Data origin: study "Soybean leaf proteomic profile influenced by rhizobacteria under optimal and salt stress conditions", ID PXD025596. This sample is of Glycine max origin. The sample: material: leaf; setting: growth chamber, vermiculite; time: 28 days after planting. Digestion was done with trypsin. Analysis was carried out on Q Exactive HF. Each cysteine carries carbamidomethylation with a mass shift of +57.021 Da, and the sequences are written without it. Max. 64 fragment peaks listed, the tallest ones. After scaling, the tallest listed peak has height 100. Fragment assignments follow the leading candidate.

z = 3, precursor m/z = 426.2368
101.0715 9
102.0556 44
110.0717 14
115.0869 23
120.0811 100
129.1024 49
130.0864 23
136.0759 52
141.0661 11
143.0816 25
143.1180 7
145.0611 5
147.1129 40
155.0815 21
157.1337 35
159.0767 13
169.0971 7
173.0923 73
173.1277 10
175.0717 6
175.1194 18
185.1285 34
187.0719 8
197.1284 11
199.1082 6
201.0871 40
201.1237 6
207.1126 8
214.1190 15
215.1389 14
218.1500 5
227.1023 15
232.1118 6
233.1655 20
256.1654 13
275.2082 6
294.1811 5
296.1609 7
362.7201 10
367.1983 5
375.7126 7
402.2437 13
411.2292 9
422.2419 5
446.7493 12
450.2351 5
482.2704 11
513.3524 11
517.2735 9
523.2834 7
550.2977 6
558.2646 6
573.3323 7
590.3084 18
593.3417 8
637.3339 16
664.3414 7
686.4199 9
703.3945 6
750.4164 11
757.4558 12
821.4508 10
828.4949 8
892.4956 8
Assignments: 173.0923: a2 | 129.1024: y1-18 | 102.0556: Imm-E | 201.0871: b2 | 147.1129: y1 | 130.0864: y1-17 | 637.3339: y5 | 214.1190: int(AAA) | 256.1654: int(IAA) | 757.4558: y7-64 | 446.7493: y8(2+) | 750.4164: y6 | 482.2704: y9(2+) | 821.4508: y7 | 686.4199: y6-64 | 411.2292: y7(2+) | 892.4956: y8 | 828.4949: y8-64 | 573.3323: y5-64 | 523.2834: y4 | 375.7126: y6(2+) | 296.1609: b3-18 | 275.2082: y2 | 422.2419: y3 | 367.1983: b4-18
Proposed sequence: AEIAAALNTM[+15.9949]KK
Assignment confidence: almost certain, 99%
Not ruled out: n/a
Mods: oxidation on M10; Calculated mass: 1275.6857 Da; Intensity explained: 43%; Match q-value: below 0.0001; Measured neutral mass: 1275.689 Da